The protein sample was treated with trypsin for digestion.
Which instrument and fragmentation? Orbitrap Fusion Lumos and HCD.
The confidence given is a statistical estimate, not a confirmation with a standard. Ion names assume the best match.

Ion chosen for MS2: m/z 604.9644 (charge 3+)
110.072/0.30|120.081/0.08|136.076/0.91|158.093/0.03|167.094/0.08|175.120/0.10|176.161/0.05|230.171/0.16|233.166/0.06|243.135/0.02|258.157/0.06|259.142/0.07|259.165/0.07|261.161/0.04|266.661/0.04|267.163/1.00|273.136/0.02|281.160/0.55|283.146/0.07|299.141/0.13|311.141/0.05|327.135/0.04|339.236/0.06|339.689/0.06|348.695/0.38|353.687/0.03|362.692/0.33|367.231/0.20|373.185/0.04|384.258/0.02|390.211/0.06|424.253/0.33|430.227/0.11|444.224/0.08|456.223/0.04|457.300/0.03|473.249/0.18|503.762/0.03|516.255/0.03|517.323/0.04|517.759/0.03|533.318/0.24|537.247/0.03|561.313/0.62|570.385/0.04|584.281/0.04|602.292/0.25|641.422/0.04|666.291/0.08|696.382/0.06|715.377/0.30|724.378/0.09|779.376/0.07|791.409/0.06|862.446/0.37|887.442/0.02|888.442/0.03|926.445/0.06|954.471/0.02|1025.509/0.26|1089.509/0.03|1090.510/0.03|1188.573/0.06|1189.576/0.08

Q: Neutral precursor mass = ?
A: That works out to 1811.871 Da: (m/z − 1.00728) × 3.

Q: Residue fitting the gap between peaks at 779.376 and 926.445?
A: A difference of 147.069 is observed; it matches phenylalanine (F), residue mass 147.068.

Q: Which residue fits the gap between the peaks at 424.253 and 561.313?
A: Measured gap 137.060 versus residue mass 137.059: a match to histidine (H).

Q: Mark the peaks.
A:
- 175.120: y1
- 390.211: y3
- 537.247: y4
- 666.291: y5
- 779.376: y6
- 926.445: y7
- 1089.509: y8
- 367.231: b1
- 424.253: b2
- 561.313: b3
- 281.160: b3^2+
- 724.378: b4
- 362.692: b4^2+
- 887.442: b5
- 444.224: b5^2+
- 517.759: b6^2+
- 158.093: y1-NH3
- 258.157: y2-H2O
- 259.142: y2-NH3
- 373.185: y3-NH3
- 473.249: y4-CH4SO
- 602.292: y5-CH4SO
- 715.377: y6-CH4SO
- 862.446: y7-CH4SO
- 1025.509: y8-CH4SO
- 1188.573: y9-CH4SO
- 353.687: b4-H2O^2+
- 339.236: a1
- 533.318: a3
- 696.382: a4
- 233.166: int FI-CO
- 243.135: int IE
- 261.161: int FI
- 283.146: int YF-CO
- 299.141: int YY-CO
- 311.141: int YF
- 327.135: int YY
- 110.072: imm. H
- 120.081: imm. F
- 136.076: imm. Y
- 230.171: cleaved tag
- 1090.510: y8 iso1
- 1189.576: y9-CH4SO iso1

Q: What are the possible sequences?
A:
1. (tmt)-HGHYYFIEM(ox)NTR, 0.99

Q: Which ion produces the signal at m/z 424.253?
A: What appears at m/z 424.253 is b2, namely the first 2 residues (HG), charge 1+.

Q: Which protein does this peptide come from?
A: Biotin carboxylase (Dhaf_3507, B8FQ64), residues 281 to 292.

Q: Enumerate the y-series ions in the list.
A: y1, y3, y4, y5, y6, y7 and y8.

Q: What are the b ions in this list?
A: b1, b2, b3, b4, b5 and b6.